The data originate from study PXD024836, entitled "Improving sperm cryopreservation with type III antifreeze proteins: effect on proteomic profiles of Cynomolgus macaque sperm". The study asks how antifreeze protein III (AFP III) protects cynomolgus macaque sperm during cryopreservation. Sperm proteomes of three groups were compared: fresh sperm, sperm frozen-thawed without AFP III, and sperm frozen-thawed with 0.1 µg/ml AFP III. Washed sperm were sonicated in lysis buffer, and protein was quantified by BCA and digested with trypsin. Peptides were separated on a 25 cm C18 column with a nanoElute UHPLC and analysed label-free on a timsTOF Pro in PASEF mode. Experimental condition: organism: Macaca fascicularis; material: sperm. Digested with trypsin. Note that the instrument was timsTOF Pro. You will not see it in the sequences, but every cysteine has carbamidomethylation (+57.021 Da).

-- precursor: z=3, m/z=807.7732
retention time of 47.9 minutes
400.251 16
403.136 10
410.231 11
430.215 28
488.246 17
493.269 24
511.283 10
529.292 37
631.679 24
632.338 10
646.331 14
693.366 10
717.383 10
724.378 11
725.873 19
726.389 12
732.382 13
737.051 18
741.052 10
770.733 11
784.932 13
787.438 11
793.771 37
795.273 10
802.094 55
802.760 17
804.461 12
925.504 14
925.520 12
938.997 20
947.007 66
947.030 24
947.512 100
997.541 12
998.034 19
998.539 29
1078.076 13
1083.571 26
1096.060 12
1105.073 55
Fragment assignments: nothing assigned
Putative IDs: unknown